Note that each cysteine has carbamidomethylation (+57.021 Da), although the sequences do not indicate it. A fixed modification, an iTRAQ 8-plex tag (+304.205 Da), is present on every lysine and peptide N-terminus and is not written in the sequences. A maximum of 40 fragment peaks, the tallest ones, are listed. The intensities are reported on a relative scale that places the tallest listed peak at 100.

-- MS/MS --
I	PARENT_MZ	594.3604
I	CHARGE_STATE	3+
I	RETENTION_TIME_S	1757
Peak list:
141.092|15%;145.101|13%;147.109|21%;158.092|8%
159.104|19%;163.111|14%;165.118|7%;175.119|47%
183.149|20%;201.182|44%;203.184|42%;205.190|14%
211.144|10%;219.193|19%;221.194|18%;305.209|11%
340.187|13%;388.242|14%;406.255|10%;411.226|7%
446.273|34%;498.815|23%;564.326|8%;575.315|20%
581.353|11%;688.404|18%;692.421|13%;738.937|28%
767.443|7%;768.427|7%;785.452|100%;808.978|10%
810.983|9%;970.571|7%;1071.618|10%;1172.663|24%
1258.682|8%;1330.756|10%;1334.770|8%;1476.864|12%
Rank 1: TTGKPIEASIR (confidence 99%)
Monoisotopic mass: 1780.0668 Da
Precursor error: -4.2 ppm
Matched intensity: 51%
Measured neutral mass: 1780.059 Da
Peak identities: 785.452 -> y7 | 175.119 -> y1 | 446.273 -> y4 | 738.937 -> b9-NH3 2+ | 498.815 -> b4 2+ | 183.149 -> internal-PI-CO | 575.315 -> y5 | 688.404 -> y6 | 340.187 -> internal-PIE | 1476.864 -> b9-NH3 | 211.144 -> internal-PI | 406.255 -> b1 | 564.326 -> b3 | 158.092 -> y1-NH3 | 767.443 -> y7-H2O | 411.226 -> internal-PIEA | 768.427 -> y7-NH3

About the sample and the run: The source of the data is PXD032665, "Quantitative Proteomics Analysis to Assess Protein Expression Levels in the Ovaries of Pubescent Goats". The biological source of the sample is Capra hircus. The sample: strain: Anhui white goat; material: ovary; itraq mix: prepubertal and pubertal ovaries. The peptides result from digestion with trypsin. The instrument used was Q Exactive HF.